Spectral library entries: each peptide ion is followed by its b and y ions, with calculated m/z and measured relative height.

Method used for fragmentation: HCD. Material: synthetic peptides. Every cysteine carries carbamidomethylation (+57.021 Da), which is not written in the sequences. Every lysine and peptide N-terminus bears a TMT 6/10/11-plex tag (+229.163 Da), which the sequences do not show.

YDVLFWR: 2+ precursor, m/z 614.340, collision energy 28
- 175.119; 490 (y1)
- 361.198; 70 (y2)
- 393.234; 110 (b1)
- 508.260; 730 (b2)
- 607.329; 230 (b3)
- 621.351; 60 (y4)
- 720.413; 1000 (b4)
- 835.446; 120 (y6)
- 867.481; 570 (b5)
- 1053.561; 130 (b6)

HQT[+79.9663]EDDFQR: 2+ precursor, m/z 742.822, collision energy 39
- 175.119; 780 (y1)
- 367.229; 610 (b1)
- 450.246; 1000 (y3)
- 495.288; 240 (b2)
- 565.273; 510 (y4)
- 680.300; 180 (y5)
- 809.342; 160 (y6)

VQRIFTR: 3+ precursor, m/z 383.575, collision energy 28
- 175.119; 590 (y1)
- 212.121; 80 (y3^2)
- 268.663; 60 (y4^2)
- 276.167; 280 (y2)
- 307.203; 730 (b3^2)
- 329.239; 450 (b1)
- 346.714; 90 (y5^2)
- 363.745; 140 (b4^2)
- 410.743; 150 (y6^2)
- 423.235; 1000 (y3)
- 437.279; 320 (b5^2)
- 457.297; 240 (b2)
- 487.803; 420 (b6^2)
- 536.319; 520 (y4)

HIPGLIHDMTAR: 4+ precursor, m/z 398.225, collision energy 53
- 175.119; 580 (y1)
- 184.118; 110 (b1^2)
- 246.156; 130 (y2)
- 347.204; 100 (y3)
- 365.669; 50 (y6^2)
- 367.229; 1000 (b1)
- 478.244; 340 (y4)
- 480.313; 100 (b2)
- 593.271; 190 (y5)
- 634.387; 20 (b4)
- 730.330; 40 (y6)

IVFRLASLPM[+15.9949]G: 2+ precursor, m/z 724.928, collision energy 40
- 223.075; 373 (y2)
- 320.127; 955 (y3)
- 343.254; 1000 (b1)
- 442.323; 851 (b2)
- 465.310; 164 (b6^2)
- 508.826; 806 (b7^2)
- 565.368; 418 (b8^2)
- 589.391; 209 (b3)
- 613.895; 313 (b9^2)
- 745.492; 104 (b4)
- 929.613; 164 (b6)
- 1016.645; 343 (b7)
- 1129.729; 313 (b8)

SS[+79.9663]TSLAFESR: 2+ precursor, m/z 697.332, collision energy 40
- 175.119; 590 (y1)
- 262.151; 1000 (y2)
- 317.202; 230 (b1)
- 391.194; 70 (y3)
- 538.262; 100 (y4)
- 609.299; 100 (y5)
- 672.280; 40 (b4)
- 722.383; 80 (y6)
- 785.364; 20 (b5)
- 809.415; 110 (y7)
- 856.401; 70 (b6)
- 910.463; 150 (y8)
- 1003.470; 20 (b7)

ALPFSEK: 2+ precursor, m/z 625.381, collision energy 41
- 301.207; 1000 (b1)
- 376.276; 260 (y1)
- 414.291; 530 (b2)
- 418.739; 20 (y5^2)
- 505.318; 100 (y2)
- 511.344; 20 (b3)
- 592.350; 260 (y3)
- 658.413; 50 (b4)
- 739.419; 120 (y4)
- 745.445; 40 (b5)
- 836.472; 680 (y5)
- 874.487; 40 (b6)
- 949.556; 110 (y6)